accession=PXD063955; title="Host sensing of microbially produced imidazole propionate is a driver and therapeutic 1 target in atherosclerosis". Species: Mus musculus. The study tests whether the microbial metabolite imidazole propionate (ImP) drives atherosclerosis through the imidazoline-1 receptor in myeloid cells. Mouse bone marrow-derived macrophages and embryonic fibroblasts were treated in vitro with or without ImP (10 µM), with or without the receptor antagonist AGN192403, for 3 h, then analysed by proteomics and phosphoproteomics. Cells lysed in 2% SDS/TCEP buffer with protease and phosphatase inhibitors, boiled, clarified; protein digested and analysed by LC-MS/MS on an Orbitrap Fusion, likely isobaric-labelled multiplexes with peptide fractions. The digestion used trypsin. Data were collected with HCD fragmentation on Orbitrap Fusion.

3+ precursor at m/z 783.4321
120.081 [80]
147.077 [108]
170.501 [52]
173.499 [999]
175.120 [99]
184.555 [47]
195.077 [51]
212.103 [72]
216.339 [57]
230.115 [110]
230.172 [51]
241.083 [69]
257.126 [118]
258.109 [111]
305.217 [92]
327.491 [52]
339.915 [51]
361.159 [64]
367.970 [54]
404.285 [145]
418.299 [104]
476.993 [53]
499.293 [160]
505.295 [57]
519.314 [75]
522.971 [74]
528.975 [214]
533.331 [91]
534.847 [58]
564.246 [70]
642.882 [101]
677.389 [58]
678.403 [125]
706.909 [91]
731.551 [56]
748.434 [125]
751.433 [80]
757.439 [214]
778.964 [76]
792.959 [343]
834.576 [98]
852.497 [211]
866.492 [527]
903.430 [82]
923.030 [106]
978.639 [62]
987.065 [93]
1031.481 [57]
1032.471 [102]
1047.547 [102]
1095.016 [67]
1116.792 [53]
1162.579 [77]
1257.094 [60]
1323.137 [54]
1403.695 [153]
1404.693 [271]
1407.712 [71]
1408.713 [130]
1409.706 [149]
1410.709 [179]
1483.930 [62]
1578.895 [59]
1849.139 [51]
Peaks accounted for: y1 147.077, b2 834.576, b4++ 534.847, b6++ 642.882, b7++ 678.403, b8++ 706.909, b9++ 757.439, b10++ 792.959, b11++ 866.492, b12++ 923.030, b13++ 987.065, y2-H2O 257.126, y2-NH3 258.109, b9-H2O++ 748.434, internal AGT-H2O 212.103, internal AGT 230.115, imm(F) 120.081, tag ion 305.217
Ranking:
1. [TMTpro]-PK[TMTpro]PHSEAGTAFIQTQQ, firm, 99%
Theoretical neutral mass: 2347.2781 Da; Error: -1.6 ppm; Intensity explained: 34%; Cleavages seen: 11 of 15; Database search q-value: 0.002; Protein: Pyruvate kinase PKM (Pkm, P52480); Protein positions: 2-17; Measured neutral mass: 2347.274 Da; Termini: one end was not made by the enzyme; Residues the ladder does not order: P1-K2, P3-H4, S5-E6, T14-Q15